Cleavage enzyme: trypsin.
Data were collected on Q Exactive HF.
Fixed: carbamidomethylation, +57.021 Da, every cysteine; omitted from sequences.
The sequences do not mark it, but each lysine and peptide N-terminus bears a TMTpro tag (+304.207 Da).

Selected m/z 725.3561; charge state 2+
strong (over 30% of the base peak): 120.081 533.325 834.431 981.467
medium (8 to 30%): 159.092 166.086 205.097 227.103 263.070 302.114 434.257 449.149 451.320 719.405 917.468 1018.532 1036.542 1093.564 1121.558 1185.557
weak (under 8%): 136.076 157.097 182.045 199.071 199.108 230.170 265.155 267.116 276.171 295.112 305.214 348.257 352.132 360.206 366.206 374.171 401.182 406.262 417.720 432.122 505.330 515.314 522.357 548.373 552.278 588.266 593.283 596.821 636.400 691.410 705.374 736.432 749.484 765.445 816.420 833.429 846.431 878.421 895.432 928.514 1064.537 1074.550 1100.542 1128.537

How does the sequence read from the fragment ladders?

The precursor ion at m/z 725.3561 carries charge 2+, so its neutral mass is 1448.698 Da.

b fragments, read from the N-terminus, starting with one proton (1.007):
b1 434.257: +433.250 = E with the terminal +304.21
b2 533.325: +99.068 = V
b3 719.405: +186.080 = W
b4 834.431: +115.026 = D
b5 981.467: +147.036 = M(+15.99)
b6 1128.537: +147.070 = F
b7 1185.557: +57.020 = G
(MH+ - H2O) less the final b ion: 246.14 = a gap that may be F + V (this step gives no order)

Together the steps give EVWDM[+15.9949]FG[246.14 Da], with each open stretch written as its mass.

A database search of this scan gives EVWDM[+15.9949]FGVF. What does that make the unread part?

246.14 = VF (calculated 246.137)
Total: 1448.697 Da calculated, 1448.698 Da from the precursor.

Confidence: 99%
Marked peaks:
* 120.081 = imm. F
* 157.097 = int. GV
* 159.092 = imm. W
* 166.086 = y1
* 205.097 = int. FG
* 263.070 = int. DM[+15.9949]
* 265.155 = y2
* 267.116 = int. M[+15.9949]F-CO
* 295.112 = int. M[+15.9949]F
* 302.114 = int. WD
* 305.214 = whole tag
* 352.132 = int. M[+15.9949]FG
* 401.182 = int. VWD
* 406.262 = a1
* 434.257 = b1
* 449.149 = int. WDM[+15.9949]
* 505.330 = a2
* 515.314 = b2-H2O
* 533.325 = b2
* 552.278 = y5-CH4SO
* 691.410 = a3
* 719.405 = b3
* 816.420 = b4-H2O
* 834.431 = b4
* 917.468 = b5-CH4SO
* 981.467 = b5
* 1064.537 = b6-CH4SO
* 1100.542 = a6
* 1121.558 = b7-CH4SO
* 1128.537 = b6
* 1185.557 = b7